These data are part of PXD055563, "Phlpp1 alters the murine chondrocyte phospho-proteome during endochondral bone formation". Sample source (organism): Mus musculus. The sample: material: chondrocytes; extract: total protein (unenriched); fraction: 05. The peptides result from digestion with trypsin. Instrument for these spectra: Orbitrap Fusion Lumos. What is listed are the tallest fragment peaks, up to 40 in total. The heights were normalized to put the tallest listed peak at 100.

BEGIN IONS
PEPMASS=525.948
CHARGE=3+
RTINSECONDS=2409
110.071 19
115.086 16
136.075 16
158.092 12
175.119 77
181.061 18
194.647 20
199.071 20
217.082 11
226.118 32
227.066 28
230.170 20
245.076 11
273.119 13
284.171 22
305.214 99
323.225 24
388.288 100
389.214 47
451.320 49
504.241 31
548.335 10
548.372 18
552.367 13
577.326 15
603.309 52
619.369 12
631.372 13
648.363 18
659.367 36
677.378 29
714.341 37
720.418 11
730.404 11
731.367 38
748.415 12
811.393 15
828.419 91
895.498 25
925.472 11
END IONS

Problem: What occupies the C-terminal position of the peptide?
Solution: R, arginine.

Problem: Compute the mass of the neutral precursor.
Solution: 1574.822 Da, the result of (m/z minus 1.00728) times 3.

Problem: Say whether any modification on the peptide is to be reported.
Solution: Yes. On the peptide: a TMTpro tag on K3.

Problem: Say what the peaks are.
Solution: y1 +R = 175.119, y3 +VD = 389.214, y4 +D = 504.241, y5 +V = 603.309, y6 +Q = 731.367, y7 +P = 828.419, b2 +ED = 245.076, b3 +K[TMTpro] = 677.378, b4 +A = 748.415, y1-NH3 = 158.092, y2-NH3 = 273.119, y6-NH3 = 714.341, y7-NH3 = 811.393, b2-H2O = 227.066, b3-H2O = 659.367, b4-H2O = 730.404, a2 = 217.082, a4 = 720.418, PQ internal = 226.118, DK[TMTpro] internal = 548.335, DK[TMTpro]A internal = 619.369, intact tag = 305.214

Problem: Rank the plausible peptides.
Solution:
- EDK[TMTpro]APQVDVDR - 99%